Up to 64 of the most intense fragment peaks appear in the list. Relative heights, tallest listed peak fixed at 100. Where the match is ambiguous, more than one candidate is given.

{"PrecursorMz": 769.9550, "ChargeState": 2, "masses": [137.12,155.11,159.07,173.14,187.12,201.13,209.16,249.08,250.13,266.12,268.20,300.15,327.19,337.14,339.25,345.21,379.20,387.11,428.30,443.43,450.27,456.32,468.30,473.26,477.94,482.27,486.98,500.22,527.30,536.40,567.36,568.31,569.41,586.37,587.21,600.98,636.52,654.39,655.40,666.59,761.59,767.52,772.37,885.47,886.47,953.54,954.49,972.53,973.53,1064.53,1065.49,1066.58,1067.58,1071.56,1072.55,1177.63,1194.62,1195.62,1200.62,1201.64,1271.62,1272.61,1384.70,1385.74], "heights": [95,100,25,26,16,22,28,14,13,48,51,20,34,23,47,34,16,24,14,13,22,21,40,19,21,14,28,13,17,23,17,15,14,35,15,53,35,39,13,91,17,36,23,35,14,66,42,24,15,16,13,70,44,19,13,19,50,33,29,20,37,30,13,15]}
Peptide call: K[Label:13C(6)15N(2)]AHQLWLSVEALK[Label:13C(6)15N(2)] 99%
Mods: a heavy SILAC label on K1 and a heavy SILAC label on K13
Theoretical neutral mass: 1537.8951 Da
Precursor error: +0.2 ppm
Bond coverage: 11 of 12
Observed mass: 1537.895 Da
Annotated peaks:
| m/z | ion |
|---|---|
| 155.11 | y1 |
| 268.20 | y2 |
| 339.25 | y3 |
| 468.30 | y4 |
| 567.36 | y5 |
| 654.39 | y6 |
| 767.52 | y7 |
| 953.54 | y8 |
| 1066.58 | y9 |
| 1194.62 | y10 |
| 666.59 | y11++ |
| 345.21 | b3 |
| 473.26 | b4 |
| 586.37 | b5 |
| 772.37 | b6 |
| 885.47 | b7 |
| 443.43 | b7++ |
| 972.53 | b8 |
| 486.98 | b8++ |
| 1071.56 | b9 |
| 536.40 | b9++ |
| 1200.62 | b10 |
| 600.98 | b10++ |
| 1271.62 | b11 |
| 636.52 | b11++ |
| 1384.70 | b12 |
| 137.12 | y1-H2O |
| 450.27 | y4-H2O |
| 1177.63 | y10-NH3 |
| 1385.74 | y12-NH3 |
| 327.19 | b3-H2O |
| 456.32 | b4-NH3 |
| 159.07 | imm W |
| 587.21 | b5 M+1 |
| 655.40 | y6 M+1 |
| 886.47 | b7 M+1 |
| 954.49 | y8 M+1 |
| 973.53 | b8 M+1 |
| 1067.58 | y9 M+1 |
| 1072.55 | b9 M+1 |
| 1195.62 | y10 M+1 |
| 1201.64 | b10 M+1 |
| 1272.61 | b11 M+1 |

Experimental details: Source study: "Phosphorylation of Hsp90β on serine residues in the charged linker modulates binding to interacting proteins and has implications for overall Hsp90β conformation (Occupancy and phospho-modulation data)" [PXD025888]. The sample material stems from Homo sapiens. Analysis was carried out on Orbitrap Fusion. Fragment masses are of low resolution, good to about 0.5 m/z.